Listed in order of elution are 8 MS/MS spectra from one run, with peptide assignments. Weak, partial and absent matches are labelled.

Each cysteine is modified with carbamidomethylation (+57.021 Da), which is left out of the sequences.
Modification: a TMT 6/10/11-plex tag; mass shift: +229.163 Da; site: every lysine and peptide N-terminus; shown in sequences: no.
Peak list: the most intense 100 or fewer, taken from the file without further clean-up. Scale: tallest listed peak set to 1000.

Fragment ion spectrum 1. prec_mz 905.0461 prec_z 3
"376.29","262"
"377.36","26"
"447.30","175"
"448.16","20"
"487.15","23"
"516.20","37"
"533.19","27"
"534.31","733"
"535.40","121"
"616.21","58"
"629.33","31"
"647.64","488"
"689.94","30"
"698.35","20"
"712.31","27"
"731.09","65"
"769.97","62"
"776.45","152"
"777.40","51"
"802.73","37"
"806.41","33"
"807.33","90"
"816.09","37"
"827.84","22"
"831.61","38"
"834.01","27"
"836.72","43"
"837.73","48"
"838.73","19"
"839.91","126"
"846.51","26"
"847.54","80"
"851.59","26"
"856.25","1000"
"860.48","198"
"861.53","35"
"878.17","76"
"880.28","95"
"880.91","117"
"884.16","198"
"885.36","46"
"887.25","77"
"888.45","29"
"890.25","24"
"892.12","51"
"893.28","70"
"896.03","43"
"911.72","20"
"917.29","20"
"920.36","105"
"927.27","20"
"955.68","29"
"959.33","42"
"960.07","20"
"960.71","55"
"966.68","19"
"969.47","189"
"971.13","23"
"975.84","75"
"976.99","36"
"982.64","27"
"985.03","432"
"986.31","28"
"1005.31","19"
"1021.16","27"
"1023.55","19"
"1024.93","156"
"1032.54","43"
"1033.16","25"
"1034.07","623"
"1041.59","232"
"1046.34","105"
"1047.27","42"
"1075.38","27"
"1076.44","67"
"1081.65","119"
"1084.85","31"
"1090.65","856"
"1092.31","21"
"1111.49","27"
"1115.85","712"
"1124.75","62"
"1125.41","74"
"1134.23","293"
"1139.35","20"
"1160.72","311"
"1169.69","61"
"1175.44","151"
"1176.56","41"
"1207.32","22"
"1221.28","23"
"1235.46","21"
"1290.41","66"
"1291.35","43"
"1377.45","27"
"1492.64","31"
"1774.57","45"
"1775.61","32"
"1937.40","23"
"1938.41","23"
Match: AGEEDEGEEDSDS(+79.97)DYEISAK
Certainty: strong
Other possibilities: AGEEDEGEEDS(+79.97)DSDYEISAK, very weak
Chemical formula: C102[13C]8H168N23[15N]2O52P | From protein: NBAS subunit of NRZ tethering complex (NBAS, A2RRP1) | Precursor neutral mass: 2712.116 Da
Assigned peaks, taking the likeliest candidate: 376.29: y1, 447.30: y2, 534.31: y3, 647.64: y4, 776.45: y5, 712.31: y10²⁺, 769.97: y11²⁺, 487.15: b3, 616.21: b4, 860.48: b6, 917.29: b7, 1046.34: b8, 1175.44: b9, 1290.41: b10, 1377.45: b11, 1492.64: b12, 1774.57: b14, 969.47: b15²⁺, 1034.07: b16²⁺, 1090.65: b17²⁺, 1134.23: b18²⁺, 629.33: y4-H2O, 920.36: b15-H3PO4²⁺, 985.03: b16-H3PO4²⁺, 1024.93: b16-H2O²⁺, 1041.59: b17-H3PO4²⁺, 1081.65: b17-H2O²⁺, 1084.85: b18-H3PO4²⁺, 1160.72: b19-H2O²⁺, 377.36: y1 M+1, 448.16: y2 M+1, 535.40: y3 M+1, 777.40: y5 M+1, 861.53: b6 M+1, 1047.27: b8 M+1, 1176.56: b9 M+1, 1291.35: b10 M+1, 1775.61: b14 M+1

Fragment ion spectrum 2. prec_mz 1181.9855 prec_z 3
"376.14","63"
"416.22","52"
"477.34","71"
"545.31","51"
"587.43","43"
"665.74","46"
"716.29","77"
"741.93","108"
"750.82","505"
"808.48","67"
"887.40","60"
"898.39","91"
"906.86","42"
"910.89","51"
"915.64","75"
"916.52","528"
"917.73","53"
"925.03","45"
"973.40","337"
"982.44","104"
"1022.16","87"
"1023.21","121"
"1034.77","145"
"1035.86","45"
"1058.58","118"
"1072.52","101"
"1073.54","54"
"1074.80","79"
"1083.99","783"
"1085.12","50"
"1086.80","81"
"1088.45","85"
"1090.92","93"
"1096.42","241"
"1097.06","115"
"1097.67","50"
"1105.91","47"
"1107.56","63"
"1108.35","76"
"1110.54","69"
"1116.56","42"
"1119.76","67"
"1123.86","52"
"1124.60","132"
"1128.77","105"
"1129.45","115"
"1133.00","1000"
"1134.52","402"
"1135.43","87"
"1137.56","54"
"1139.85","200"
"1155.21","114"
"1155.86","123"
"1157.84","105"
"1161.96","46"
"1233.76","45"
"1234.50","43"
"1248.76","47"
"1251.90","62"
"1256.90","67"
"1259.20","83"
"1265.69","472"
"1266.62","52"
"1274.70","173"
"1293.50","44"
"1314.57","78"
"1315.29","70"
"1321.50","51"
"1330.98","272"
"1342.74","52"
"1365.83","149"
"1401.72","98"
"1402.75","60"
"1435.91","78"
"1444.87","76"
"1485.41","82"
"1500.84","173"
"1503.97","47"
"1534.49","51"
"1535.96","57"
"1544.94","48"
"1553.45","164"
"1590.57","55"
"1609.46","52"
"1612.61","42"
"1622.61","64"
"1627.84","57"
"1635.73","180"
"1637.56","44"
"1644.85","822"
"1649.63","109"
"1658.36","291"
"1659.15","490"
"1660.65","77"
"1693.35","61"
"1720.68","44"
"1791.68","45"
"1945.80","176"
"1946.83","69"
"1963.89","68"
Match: KESKEEETS(+79.97)IDVAGKPNEVTK
Certainty: weak
Other possibilities: KES(+79.97)KEEETSIDVAGKPNEVTK, very weak; KESKEEET(+79.97)SIDVAGKPNEVTK, very weak
From protein: Monocarboxylate transporter 1 (SLC16A1, P53985) | Precursor neutral mass: 3542.935 Da
Assigned peaks, taking the likeliest candidate: 376.14: y1, 477.34: y2, 916.52: y6, 1330.98: y8, 1500.84: y10, 750.82: y10²⁺, 808.48: y11²⁺, 587.43: b1, 716.29: b2, 1072.52: b12²⁺, 1107.56: b13²⁺, 1534.49: b19²⁺, 898.39: y6-H2O, 741.93: y10-H2O²⁺, 1365.83: y19-H3PO4²⁺, 973.40: b11-H3PO4²⁺, 1058.58: b13-H3PO4²⁺, 1265.69: b15-H3PO4²⁺, 1435.91: b18-H3PO4²⁺, 1535.96: b20-H3PO4²⁺, 1401.72: y9 or b6-NH3

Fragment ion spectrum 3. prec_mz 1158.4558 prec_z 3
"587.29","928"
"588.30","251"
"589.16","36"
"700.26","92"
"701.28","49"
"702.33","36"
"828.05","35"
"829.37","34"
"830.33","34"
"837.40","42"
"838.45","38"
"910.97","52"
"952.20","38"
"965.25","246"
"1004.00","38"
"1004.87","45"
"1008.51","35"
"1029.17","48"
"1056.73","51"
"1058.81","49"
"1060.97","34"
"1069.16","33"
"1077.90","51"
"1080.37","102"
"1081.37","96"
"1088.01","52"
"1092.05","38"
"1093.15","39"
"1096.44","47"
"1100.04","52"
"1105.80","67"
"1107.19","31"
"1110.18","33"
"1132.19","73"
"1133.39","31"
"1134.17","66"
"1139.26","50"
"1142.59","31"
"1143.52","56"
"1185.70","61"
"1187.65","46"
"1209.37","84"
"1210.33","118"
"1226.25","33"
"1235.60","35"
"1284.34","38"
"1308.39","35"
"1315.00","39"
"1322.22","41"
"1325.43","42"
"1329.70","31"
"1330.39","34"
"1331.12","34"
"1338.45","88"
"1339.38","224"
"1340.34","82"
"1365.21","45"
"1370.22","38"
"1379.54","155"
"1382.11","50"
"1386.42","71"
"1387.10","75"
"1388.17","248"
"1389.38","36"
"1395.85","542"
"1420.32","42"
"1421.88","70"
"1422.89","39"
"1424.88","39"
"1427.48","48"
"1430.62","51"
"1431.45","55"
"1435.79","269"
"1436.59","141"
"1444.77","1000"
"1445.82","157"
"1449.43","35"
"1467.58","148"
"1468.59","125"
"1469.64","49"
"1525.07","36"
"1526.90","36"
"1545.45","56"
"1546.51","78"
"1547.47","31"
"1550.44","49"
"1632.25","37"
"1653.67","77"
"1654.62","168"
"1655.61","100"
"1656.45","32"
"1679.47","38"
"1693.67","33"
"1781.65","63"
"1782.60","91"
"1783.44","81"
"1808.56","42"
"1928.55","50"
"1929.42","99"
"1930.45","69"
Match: YDTNNNEEEEGEQFDFDS(+79.97)GDEIPEADR
Certainty: very strong
Other possibilities: none close
Chemical formula: C138[13C]4H203N35[15N]O64P | From protein: Rho guanine nucleotide exchange factor 10 (ARHGEF10, O15013) | Precursor neutral mass: 3472.346 Da
Assigned peaks: 587.29: y5, 700.26: y6, 829.37: y7, 1545.45: y13, 837.40: b5, 1080.37: b7, 1209.37: b8, 1338.45: b9, 1467.58: b10, 1653.67: b12, 1781.65: b13, 965.25: b14²⁺, 588.30: y5 M+1, 701.28: y6 M+1, 1468.59: b10 M+1

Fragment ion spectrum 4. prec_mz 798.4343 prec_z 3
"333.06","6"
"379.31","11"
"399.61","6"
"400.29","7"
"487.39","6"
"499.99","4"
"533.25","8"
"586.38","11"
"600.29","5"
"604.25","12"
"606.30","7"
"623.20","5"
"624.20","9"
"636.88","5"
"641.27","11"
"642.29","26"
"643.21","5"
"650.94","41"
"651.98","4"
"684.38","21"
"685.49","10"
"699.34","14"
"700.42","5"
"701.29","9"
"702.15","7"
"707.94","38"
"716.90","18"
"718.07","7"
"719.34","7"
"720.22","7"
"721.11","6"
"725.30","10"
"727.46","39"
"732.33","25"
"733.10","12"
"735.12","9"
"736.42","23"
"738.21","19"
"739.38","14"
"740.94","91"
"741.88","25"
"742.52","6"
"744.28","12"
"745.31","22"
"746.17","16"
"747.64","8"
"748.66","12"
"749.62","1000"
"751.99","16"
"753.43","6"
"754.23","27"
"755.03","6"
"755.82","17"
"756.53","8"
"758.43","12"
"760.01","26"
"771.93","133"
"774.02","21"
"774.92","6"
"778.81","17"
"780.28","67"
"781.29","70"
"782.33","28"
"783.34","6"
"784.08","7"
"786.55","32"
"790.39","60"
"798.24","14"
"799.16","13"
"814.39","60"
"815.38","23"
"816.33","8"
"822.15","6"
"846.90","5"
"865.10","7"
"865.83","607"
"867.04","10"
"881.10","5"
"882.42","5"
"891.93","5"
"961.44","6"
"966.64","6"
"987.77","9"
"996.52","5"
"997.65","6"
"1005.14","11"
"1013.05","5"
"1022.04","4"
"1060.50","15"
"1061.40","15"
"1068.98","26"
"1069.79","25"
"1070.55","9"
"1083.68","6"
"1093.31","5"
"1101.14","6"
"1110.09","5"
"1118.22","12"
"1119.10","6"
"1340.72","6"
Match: GLSLVDKENTPPALS(+79.97)GTR
Certainty: weak
Other possibilities: GLSLVDKENT(+79.97)PPALSGTR, weak; GLSLVDKENTPPALSGT(+79.97)R, very weak
From protein: Ribonucleoside-diphosphate reductase subunit M2 (RRM2, P31350) | Precursor neutral mass: 2392.281 Da
Assigned peaks, taking the likeliest candidate: 684.38: y6, 781.29: y7, 790.39: y12²⁺, 814.39: b6, 650.94: b8²⁺, 707.94: b9²⁺, 780.28: y8-H3PO4, 749.62: b10-H2O²⁺, 685.49: y6 M+1, 782.33: y7 M+1, 815.38: b6 M+1

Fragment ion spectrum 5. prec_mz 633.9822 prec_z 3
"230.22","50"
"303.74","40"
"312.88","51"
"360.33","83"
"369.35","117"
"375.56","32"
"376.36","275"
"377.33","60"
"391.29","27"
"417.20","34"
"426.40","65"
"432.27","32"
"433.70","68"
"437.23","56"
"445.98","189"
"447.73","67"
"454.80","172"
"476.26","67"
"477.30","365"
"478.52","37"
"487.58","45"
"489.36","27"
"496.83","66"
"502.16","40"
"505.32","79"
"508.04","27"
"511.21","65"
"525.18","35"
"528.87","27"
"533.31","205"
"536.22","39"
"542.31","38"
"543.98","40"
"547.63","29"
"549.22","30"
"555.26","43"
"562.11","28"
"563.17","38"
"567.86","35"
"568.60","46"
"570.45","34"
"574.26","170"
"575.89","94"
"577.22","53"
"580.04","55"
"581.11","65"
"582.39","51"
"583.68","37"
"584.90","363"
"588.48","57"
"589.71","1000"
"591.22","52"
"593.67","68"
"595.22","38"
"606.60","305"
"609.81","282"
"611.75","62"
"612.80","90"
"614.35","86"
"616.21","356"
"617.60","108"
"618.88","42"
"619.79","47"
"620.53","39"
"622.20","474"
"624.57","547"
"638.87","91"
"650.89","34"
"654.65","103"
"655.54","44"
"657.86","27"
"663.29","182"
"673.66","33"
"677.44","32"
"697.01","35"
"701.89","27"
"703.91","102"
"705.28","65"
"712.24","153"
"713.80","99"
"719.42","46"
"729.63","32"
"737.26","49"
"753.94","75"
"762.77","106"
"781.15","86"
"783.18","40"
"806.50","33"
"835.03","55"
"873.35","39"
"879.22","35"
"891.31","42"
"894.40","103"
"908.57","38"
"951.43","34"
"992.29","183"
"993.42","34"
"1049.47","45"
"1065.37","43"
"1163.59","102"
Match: GDFS(+79.97)YIGNLM(+15.99)TK
Certainty: very strong
Other possibilities: none close
Chemical formula: C76[13C]8H133N16[15N]2O27PS | From protein: Condensin complex subunit 3 (NCAPG, Q9BPX3) | Precursor neutral mass: 1898.925 Da
Assigned peaks: 376.36: y1, 477.30: y2, 624.57: y3, 369.35: y4²⁺, 908.57: y6, 454.80: y6²⁺, 549.22: b3, 992.29: b6, 1049.47: b7, 1163.59: b8, 638.87: b9²⁺, 712.24: b10²⁺, 762.77: b11²⁺, 445.98: y6-H2O²⁺, 894.40: b6-H3PO4, 533.31: b8-H3PO4²⁺, 589.71: b9-H3PO4²⁺, 663.29: b10-H3PO4²⁺, 713.80: b11-H3PO4²⁺, 377.33: y1 M+1, 993.42: b6 M+1

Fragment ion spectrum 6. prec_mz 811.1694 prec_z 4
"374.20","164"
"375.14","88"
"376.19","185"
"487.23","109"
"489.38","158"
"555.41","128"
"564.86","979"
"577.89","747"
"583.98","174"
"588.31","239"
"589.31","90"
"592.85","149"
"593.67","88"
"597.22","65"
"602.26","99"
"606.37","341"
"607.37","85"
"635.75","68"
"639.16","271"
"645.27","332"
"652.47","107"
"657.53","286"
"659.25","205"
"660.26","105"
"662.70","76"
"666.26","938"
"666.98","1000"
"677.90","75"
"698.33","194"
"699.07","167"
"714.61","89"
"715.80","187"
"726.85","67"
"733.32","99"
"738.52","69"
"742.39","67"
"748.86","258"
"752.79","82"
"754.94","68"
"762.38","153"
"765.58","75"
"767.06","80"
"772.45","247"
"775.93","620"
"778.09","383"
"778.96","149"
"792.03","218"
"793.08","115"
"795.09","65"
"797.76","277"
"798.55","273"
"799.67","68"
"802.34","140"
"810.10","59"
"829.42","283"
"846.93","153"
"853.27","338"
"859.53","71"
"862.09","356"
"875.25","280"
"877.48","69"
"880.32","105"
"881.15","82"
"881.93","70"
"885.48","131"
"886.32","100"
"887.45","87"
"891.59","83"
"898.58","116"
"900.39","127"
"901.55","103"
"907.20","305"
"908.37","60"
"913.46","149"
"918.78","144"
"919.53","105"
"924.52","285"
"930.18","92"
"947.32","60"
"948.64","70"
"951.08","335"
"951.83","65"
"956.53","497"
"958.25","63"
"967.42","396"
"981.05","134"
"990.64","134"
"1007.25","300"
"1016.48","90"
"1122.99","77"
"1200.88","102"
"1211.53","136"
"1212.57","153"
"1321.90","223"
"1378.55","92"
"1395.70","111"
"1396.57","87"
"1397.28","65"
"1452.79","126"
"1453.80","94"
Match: LRPQSAQSSFPPS(+79.97)PGPSPDVQLATLAQR
Certainty: moderate
Other possibilities: LRPQSAQS(+79.97)SFPPSPGPSPDVQLATLAQR, very weak; LRPQS(+79.97)AQSSFPPSPGPSPDVQLATLAQR, very weak
From protein: Lipid droplet-regulating VLDL assembly factor AUP1 (AUP1, Q9Y679) | Precursor neutral mass: 3240.648 Da
Assigned peaks, taking the likeliest candidate: 374.20: y3, 487.23: y4, 588.31: y5, 659.25: y6, 772.45: y7, 900.39: y8, 1211.53: y11, 606.37: y11²⁺, 1395.70: y13, 1452.79: y14, 726.85: y14²⁺, 592.85: b9²⁺, 666.26: b10²⁺, 1016.48: b17²⁺, 875.25: b15-H3PO4²⁺, 1122.99: b20-H3PO4²⁺, 846.93: b13²⁺ or b14-H3PO4²⁺, 907.20: y18-H3PO4²⁺ or y17²⁺, 967.42: y27³⁺ or b17-H3PO4²⁺, 589.31: y5 M+1, 660.26: y6 M+1, 1396.57: y13 M+1, 1453.80: y14 M+1

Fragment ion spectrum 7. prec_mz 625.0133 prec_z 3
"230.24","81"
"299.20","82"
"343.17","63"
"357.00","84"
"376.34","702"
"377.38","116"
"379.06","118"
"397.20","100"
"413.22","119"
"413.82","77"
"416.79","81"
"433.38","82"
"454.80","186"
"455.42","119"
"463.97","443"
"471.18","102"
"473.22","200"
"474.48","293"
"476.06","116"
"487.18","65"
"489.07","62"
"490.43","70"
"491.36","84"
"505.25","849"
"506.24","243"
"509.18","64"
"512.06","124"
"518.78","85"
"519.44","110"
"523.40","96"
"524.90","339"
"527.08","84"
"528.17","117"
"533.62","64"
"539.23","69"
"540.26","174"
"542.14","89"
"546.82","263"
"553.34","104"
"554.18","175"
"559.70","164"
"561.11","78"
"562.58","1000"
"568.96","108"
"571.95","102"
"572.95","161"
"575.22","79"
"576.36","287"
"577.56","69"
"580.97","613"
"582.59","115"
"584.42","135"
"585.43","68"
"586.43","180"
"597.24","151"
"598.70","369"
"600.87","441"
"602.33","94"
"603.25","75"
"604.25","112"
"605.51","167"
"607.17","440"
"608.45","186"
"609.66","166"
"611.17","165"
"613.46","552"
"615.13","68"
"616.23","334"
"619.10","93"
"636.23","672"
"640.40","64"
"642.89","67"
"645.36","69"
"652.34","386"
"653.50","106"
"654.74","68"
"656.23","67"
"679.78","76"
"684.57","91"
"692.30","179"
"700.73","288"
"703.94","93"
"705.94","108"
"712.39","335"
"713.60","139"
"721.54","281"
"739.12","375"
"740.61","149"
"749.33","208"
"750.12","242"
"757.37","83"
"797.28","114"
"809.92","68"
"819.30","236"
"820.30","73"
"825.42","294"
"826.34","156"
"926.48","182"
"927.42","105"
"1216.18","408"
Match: IQIQLTQS(+79.97)FEK
Certainty: weak
Other possibilities: IQIQLT(+79.97)QSFEK, weak
From protein: R3H domain-containing protein 1 (R3HDM1, Q15032) | Precursor neutral mass: 1872.018 Da
Assigned peaks, taking the likeliest candidate: 376.34: y1, 505.25: y2, 652.34: y3, 819.30: y4, 474.48: y5²⁺, 524.90: y6²⁺, 580.97: y7²⁺, 645.36: y8²⁺, 343.17: b1, 471.18: b2, 584.42: b3, 712.39: b4, 825.42: b5, 413.22: b5²⁺, 926.48: b6, 463.97: b6²⁺, 611.17: b8²⁺, 749.33: b10²⁺, 487.18: y2-H2O, 518.78: b7-H2O²⁺, 562.58: b8-H3PO4²⁺, 636.23: b9-H3PO4²⁺ or y8-H2O²⁺, 619.10: precursor-H2O³⁺, 377.38: y1 M+1, 506.24: y2 M+1, 585.43: b3 M+1, 653.50: y3 M+1, 820.30: y4 M+1, 826.34: b5 M+1, 927.42: b6 M+1

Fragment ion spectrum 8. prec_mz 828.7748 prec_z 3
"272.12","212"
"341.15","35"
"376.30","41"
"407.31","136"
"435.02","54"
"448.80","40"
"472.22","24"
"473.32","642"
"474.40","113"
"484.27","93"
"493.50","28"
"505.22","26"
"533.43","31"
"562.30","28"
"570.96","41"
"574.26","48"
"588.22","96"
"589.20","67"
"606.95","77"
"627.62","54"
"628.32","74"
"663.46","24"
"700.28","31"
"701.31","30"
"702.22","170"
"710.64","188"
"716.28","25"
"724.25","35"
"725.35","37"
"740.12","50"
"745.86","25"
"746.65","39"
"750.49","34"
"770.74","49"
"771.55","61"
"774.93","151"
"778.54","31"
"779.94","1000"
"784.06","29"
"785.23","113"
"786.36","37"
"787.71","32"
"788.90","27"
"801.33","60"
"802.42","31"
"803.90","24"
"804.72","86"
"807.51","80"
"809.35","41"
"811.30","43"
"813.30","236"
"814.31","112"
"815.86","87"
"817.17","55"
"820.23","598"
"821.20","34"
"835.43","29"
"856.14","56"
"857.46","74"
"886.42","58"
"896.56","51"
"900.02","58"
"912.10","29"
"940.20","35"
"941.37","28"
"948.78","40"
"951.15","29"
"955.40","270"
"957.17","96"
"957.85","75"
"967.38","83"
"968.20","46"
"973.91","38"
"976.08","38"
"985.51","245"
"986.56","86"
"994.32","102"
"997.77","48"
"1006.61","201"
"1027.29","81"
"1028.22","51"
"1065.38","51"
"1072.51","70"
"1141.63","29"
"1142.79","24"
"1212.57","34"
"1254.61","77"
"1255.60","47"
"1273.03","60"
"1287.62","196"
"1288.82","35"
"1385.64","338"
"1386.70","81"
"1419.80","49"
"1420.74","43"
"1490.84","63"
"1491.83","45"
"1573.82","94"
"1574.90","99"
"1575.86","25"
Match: ILESITVSSLM(+15.99)AT(+79.97)PQDPK
Certainty: very strong
Other possibilities: none close
Chemical formula: C100[13C]8H185N22[15N]2O37PS | From protein: Inner centromere protein (INCENP, Q9NQS7) | Precursor neutral mass: 2483.303 Da
Assigned peaks: 473.32: y2, 588.22: y3, 716.28: y4, 813.30: y5, 407.31: y5²⁺, 994.32: y6, 1065.38: y7, 1212.57: y8, 785.23: b5, 886.42: b6, 985.51: b7, 1072.51: b8, 1419.80: b11, 710.64: b11²⁺, 1490.84: b12, 745.86: b12²⁺, 1006.61: b16²⁺, 448.80: y6-H3PO4²⁺, 967.38: y7-H3PO4, 484.27: y7-H3PO4²⁺, 801.33: y13-H3PO4²⁺, 1254.61: b10-H2O, 1573.82: b13-H3PO4, 900.02: b15-H3PO4²⁺, 474.40: y2 M+1, 786.36: b5 M+1, 814.31: y5 M+1, 968.20: y7-H3PO4 M+1, 986.56: b7 M+1, 1255.60: b10-H2O M+1, 1420.74: b11 M+1, 1491.83: b12 M+1, 1574.90: b13-H3PO4 M+1

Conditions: The sample comes from Homo sapiens. The study examines how short (3 h) amino acid withdrawal remodels the phosphoproteome of cytosolic and nuclear fractions of HEK293T cells. Fractionated samples from fed and starved cells were combined by TMT labelling, enriched for phosphopeptides and split into high-pH fractions. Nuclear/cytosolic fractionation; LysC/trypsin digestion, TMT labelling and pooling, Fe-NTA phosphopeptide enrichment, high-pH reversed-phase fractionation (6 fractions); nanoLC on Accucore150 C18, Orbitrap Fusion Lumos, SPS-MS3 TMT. Experimental condition: strain: HEK293T; material: cells; extract: phosphopeptide enrichment (Fe-NTA); fraction: 1. Proteins were digested with trypsin. Setup: Orbitrap Fusion Lumos, CID. Expect fragment mass errors of up to 0.5 m/z.